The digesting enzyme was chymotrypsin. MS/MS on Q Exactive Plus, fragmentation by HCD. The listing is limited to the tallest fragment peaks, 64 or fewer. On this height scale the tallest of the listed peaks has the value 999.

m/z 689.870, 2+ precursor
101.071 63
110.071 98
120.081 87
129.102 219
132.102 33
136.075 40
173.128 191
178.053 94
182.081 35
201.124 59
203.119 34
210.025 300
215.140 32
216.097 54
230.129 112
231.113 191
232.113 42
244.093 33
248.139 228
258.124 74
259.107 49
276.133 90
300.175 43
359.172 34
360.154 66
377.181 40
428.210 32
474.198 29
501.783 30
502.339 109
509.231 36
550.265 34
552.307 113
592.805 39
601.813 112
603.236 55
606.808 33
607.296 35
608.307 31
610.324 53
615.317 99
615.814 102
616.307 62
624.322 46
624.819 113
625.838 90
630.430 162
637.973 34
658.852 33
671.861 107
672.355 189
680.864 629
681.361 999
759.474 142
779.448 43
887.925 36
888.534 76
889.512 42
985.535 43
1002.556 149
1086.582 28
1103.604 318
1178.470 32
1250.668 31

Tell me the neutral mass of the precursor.
1377.725 Da; that is (m/z − 1.00728) times 2.

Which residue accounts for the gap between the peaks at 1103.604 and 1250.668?
The gap equals 147.064 and corresponds to phenylalanine (F), which has a residue mass of 147.068.

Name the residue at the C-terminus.
That is leucine or isoleucine (L/I).

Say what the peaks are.
132.102 y1 | 502.339 y4 | 630.430 y5 | 759.474 y6 | 1002.556 y8 | 501.783 y8++ | 1103.604 y9 | 552.307 y9++ | 1250.668 y10 | 625.838 y10++ | 276.133 b2 | 377.181 b3 | 624.322 b10++ | 985.535 y8-NH3 | 1086.582 y9-NH3 | 258.124 b2-H2O | 259.107 b2-NH3 | 359.172 b3-H2O | 360.154 b3-NH3 | 474.198 b4-NH3 | 603.236 b5-NH3 | 615.317 b10-H2O++ | 615.814 b10-NH3++ | 101.071 a1 | 248.139 a2 | 680.864 precursor-H2O++ | 681.361 precursor-NH3++ | 215.140 int TL | 216.097 int TN | 244.093 int NE | 120.081 imm. F

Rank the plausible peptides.
QFTNEEKRTLL (0.99)

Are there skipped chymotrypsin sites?
Total missed: 2 (after F2 and L10).

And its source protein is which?
2-oxoglutarate dehydrogenase complex component E1 (OGDH, Q02218), residues 245 to 255.